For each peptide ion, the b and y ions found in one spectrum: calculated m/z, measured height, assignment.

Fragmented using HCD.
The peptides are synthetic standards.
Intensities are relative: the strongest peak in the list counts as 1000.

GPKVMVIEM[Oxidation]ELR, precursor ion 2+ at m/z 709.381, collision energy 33
x:155.081, relInt:453, label:b2
x:175.119, relInt:173, label:y1
x:283.176, relInt:640, label:b3
x:288.203, relInt:200, label:y2
x:382.245, relInt:1000, label:b4
x:417.246, relInt:53, label:y3
x:513.285, relInt:253, label:b5
x:564.281, relInt:93, label:y4
x:612.354, relInt:160, label:b6
x:632.344, relInt:53, label:y10^2
x:680.870, relInt:13, label:y11^2
x:693.324, relInt:160, label:y5
x:725.438, relInt:53, label:b7
x:806.408, relInt:320, label:y6
x:854.480, relInt:27, label:b8
x:905.476, relInt:360, label:y7
x:1036.517, relInt:894, label:y8
x:1135.585, relInt:373, label:y9
x:1263.680, relInt:133, label:y10

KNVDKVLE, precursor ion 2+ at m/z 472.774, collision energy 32
x:148.060, relInt:722, label:y1
x:243.145, relInt:111, label:b2
x:261.145, relInt:1000, label:y2
x:302.171, relInt:56, label:y5^2
x:342.214, relInt:241, label:b3
x:342.706, relInt:167, label:b6^2
x:360.213, relInt:37, label:y3
x:399.248, relInt:333, label:b7^2
x:457.241, relInt:574, label:b4
x:488.308, relInt:167, label:y4
x:585.336, relInt:519, label:b5
x:603.335, relInt:278, label:y5
x:684.404, relInt:574, label:b6
x:702.403, relInt:296, label:y6
x:797.488, relInt:148, label:b7
x:816.446, relInt:426, label:y7

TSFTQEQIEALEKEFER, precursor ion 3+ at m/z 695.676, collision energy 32
x:175.119, relInt:340, label:y1
x:189.087, relInt:940, label:b2
x:304.162, relInt:100, label:y2
x:336.155, relInt:210, label:b3
x:354.687, relInt:90, label:y5^2
x:437.203, relInt:190, label:b4
x:451.230, relInt:360, label:y3
x:475.751, relInt:110, label:y7^2
x:511.269, relInt:310, label:y8^2
x:565.262, relInt:40, label:b5
x:575.791, relInt:290, label:y9^2
x:580.273, relInt:420, label:y4
x:632.333, relInt:370, label:y10^2
x:694.304, relInt:40, label:b6
x:696.362, relInt:380, label:y11^2
x:708.367, relInt:510, label:y5
x:753.378, relInt:20, label:b13^2
x:760.883, relInt:810, label:y12^2
x:817.899, relInt:40, label:b14^2
x:822.363, relInt:20, label:b7
x:824.912, relInt:530, label:y13^2
x:837.410, relInt:540, label:y6
x:875.436, relInt:1000, label:y14^2
x:948.971, relInt:480, label:y15^2
x:950.494, relInt:450, label:y7
x:992.487, relInt:120, label:y16^2
x:1021.531, relInt:530, label:y8
x:1150.574, relInt:720, label:y9
x:1263.658, relInt:320, label:y10
x:1391.717, relInt:150, label:y11
x:1520.759, relInt:140, label:y12
x:1648.818, relInt:20, label:y13

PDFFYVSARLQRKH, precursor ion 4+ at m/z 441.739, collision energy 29
x:156.077, relInt:80, label:y1
x:213.087, relInt:140, label:b2
x:332.533, relInt:30, label:y8^3
x:360.155, relInt:200, label:b3
x:365.556, relInt:30, label:y9^3
x:454.780, relInt:60, label:y7^2
x:498.297, relInt:1000, label:y8^2
x:507.224, relInt:160, label:b4
x:536.960, relInt:10, label:b13^3
x:547.831, relInt:460, label:y9^2
x:629.362, relInt:230, label:y10^2
x:670.287, relInt:60, label:b5
x:702.897, relInt:130, label:y11^2

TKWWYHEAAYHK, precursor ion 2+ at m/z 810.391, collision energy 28
x:147.113, relInt:90, label:y1
x:230.150, relInt:500, label:b2
x:284.172, relInt:340, label:y2
x:416.229, relInt:480, label:b3
x:447.235, relInt:140, label:y3
x:509.741, relInt:30, label:y8^2
x:518.272, relInt:90, label:y4
x:589.309, relInt:180, label:y5
x:602.309, relInt:140, label:b4
x:602.780, relInt:70, label:y9^2
x:695.820, relInt:1000, label:y10^2
x:718.352, relInt:220, label:y6
x:737.339, relInt:330, label:b11^2
x:759.867, relInt:80, label:y11^2
x:765.372, relInt:150, label:b5
x:855.411, relInt:490, label:y7
x:902.431, relInt:140, label:b6
x:1018.474, relInt:570, label:y8
x:1031.473, relInt:70, label:b7
x:1102.510, relInt:60, label:b8
x:1173.548, relInt:120, label:b9
x:1204.553, relInt:650, label:y9
x:1336.611, relInt:290, label:b10
x:1390.633, relInt:320, label:y10
x:1473.670, relInt:40, label:b11

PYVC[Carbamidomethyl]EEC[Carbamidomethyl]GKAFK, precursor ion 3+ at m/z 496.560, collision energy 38
x:147.113, relInt:430, label:y1
x:261.123, relInt:1000, label:b2
x:275.671, relInt:20, label:y5^2
x:294.181, relInt:350, label:y2
x:355.686, relInt:70, label:y6^2
x:360.192, relInt:340, label:b3
x:365.218, relInt:370, label:y3
x:420.208, relInt:20, label:y7^2
x:484.729, relInt:20, label:y8^2
x:493.313, relInt:110, label:y4
x:520.222, relInt:200, label:b4
x:550.335, relInt:380, label:y5
x:564.744, relInt:300, label:y9^2
x:614.278, relInt:50, label:y10^2
x:649.265, relInt:100, label:b5
x:695.810, relInt:20, label:y11^2
x:710.365, relInt:350, label:y6
x:778.308, relInt:30, label:b6
x:839.408, relInt:250, label:y7
x:968.451, relInt:210, label:y8
x:1128.481, relInt:250, label:y9
x:1227.550, relInt:20, label:y10